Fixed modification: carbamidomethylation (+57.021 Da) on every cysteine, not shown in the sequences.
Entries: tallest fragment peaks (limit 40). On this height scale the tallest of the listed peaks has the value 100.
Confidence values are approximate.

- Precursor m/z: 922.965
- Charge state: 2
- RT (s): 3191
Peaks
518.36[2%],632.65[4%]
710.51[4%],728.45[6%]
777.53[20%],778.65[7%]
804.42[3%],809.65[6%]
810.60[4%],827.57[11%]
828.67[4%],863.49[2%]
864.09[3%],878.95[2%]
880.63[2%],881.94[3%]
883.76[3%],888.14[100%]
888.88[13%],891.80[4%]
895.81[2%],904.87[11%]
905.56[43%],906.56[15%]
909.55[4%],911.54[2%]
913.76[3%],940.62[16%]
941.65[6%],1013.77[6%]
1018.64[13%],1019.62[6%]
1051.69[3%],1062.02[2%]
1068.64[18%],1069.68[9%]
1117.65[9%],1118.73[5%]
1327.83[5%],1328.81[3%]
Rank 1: EATDTPIVIQPASATETT
Conf.: fairly confident
Modified residues: none; Molecular formula: C78H129N19O32; Monoisotopic mass: 1843.9051 Da; Bonds covered: 5 of 17; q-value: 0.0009; Protein: DnaJ homolog subfamily C member 5 (Dnajc5, P60904); Precursor neutral mass: 1843.915 Da; Peptide ends: one end was not made by the enzyme; Order taken from the database: E1-T5, P6-I7, P11-T18
Peak assignments: y(9) = 905.56 | y(8) = 777.53 | b(10) = 1068.64 | b(9) = 940.62 | y(9) M+1 = 906.56 | y(10) = 1018.64 | b(8) = 827.57 | y(11) = 1117.65 | b(10) M+1 = 1069.68 | y(8) M+1 = 778.65 | b(9) M+1 = 941.65 | y(10) M+1 = 1019.62 | b(8)-H2O = 809.65 | b(7) = 728.45 | y(11) M+1 = 1118.73 | y(13) = 1327.83 | b(7)-H2O = 710.51 | b(8) M+1 = 828.67 | b(8)-H2O M+1 = 810.60 | y(13) M+1 = 1328.81 | b(10)-NH3 = 1051.69 | b(5) = 518.36

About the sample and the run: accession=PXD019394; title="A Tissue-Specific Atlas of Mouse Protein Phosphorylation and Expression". Sample organism: Mus musculus. Digestion of the proteins employed trypsin. The mass spectrometer used was LTQ Orbitrap, with CID as the fragmentation method. The fragment scans are low resolution (about ±0.5 m/z).